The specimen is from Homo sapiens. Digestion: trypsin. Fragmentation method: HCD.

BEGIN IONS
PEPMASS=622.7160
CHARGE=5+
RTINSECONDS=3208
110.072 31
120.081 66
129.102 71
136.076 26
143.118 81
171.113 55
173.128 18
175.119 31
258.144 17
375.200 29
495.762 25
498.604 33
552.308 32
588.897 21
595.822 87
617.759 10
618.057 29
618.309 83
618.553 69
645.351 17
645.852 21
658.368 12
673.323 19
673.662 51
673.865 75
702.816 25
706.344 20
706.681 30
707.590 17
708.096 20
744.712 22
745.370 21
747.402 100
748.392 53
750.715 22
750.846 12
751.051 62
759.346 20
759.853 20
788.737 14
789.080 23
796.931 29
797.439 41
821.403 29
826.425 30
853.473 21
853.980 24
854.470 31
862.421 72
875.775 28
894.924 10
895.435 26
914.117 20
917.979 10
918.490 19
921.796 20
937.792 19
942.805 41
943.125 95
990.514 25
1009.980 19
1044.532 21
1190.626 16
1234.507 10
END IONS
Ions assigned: 110.072 is Imm-H; 120.081 is Imm-F; 136.076 is Imm-Y; 143.118 is a2; 171.113 is b2; 175.119 is y1; 258.144 is internal-GLS; 375.200 is y3; 495.762 is y8^2; 498.604 is y13^3; 552.308 is y9^2; 595.822 is y10^2; 645.351 is y11^2; 645.852 is y11^2+i; 673.865 is y12^2; 702.816 is b12^2; 747.402 is y13^2; 748.392 is y6; 750.715 is y19^3; 750.846 is b13-NH3^2; 759.346 is b13^2; 759.853 is b13^2+i; 796.931 is y14^2; 797.439 is y14^2+i; 826.425 is y21^3; 853.473 is y15^2; 853.980 is y15^2+i; 862.421 is y7; 917.979 is y16^2; 942.805 is y24^3; 990.514 is y8; 1190.626 is y10
ID: LGLSDM(ox)NLYDHELVFGVSLKNMNKAER
Reliability: 99%
Chemical formula: C135H217N37O43S2
Calculated mass: 3108.5372 Da
Share of listed intensity explained: 55%
Cleavages seen: 17 of 26
Source protein: Bleomycin hydrolase (BLMH, Q13867)
Position in protein: 336-362
Measured neutral mass: 3108.544 Da
Order not shown by the fragments: L1-G2, S4-M6, N7-L8, Y9-H11, M22-K24, A25-E26